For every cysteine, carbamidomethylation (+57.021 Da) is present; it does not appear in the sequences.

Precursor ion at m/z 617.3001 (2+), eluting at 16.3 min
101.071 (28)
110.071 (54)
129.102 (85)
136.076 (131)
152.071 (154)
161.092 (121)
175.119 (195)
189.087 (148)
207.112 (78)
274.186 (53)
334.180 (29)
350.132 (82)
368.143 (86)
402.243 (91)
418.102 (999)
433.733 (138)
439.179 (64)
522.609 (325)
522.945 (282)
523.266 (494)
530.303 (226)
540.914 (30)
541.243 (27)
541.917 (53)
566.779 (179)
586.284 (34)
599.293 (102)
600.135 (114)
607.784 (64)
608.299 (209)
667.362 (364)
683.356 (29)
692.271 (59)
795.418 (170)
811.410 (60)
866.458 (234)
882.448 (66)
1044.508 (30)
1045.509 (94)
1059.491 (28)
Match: unidentified
Precursor neutral mass: 1232.586 Da

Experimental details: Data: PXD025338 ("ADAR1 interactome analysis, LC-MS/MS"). The sample originates from Homo sapiens. Experimental condition: strain: HEK-293T; material: cells. Proteolysis was carried out with trypsin. The instrument in this experiment was Q Exactive; ions were fragmented by HCD.